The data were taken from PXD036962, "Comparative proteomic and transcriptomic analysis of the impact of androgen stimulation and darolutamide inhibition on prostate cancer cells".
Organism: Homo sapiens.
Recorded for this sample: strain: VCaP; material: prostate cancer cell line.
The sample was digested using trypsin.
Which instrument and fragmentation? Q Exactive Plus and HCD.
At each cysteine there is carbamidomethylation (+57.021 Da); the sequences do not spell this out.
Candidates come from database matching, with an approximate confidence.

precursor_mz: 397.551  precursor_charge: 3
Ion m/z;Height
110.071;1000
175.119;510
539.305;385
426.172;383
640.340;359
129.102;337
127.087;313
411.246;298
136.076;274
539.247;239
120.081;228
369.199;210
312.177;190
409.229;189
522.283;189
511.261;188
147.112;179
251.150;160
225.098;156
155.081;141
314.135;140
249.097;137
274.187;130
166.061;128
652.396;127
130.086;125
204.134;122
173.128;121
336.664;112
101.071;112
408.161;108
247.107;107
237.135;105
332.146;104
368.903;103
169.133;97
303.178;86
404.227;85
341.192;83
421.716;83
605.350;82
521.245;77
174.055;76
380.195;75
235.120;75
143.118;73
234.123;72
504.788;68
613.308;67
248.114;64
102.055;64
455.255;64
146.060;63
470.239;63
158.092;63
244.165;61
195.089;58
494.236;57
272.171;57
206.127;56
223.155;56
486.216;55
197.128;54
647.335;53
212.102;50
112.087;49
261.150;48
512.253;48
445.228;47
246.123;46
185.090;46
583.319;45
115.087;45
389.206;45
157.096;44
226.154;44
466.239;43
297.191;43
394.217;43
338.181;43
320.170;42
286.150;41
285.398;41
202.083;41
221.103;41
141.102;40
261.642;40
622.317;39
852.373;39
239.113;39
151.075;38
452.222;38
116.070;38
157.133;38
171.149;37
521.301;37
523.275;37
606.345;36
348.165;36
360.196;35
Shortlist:
#1 HSSNLIQHVR (prob. 99%)
Formula: C50H83N19O15
Calculated mass: 1189.6316 Da
Source protein: Zinc finger protein 37 homolog (ZFP37, Q9Y6Q3)
Protein's organism: Homo sapiens
Observed mass: 1189.631 Da
Peak identities: 101.071 Imm-Q, 110.071 Imm-H, 112.087 Imm-R-NH3, 158.092 y1-NH3, 175.119 y1, 206.127 y3(2+), 225.098 b2, 261.642 y4-NH3(2+), 274.187 y2, 394.217 y3-NH3, 408.161 b4-H2O, 411.246 y3, 426.172 b4, 521.245 b5-H2O, 539.305 y4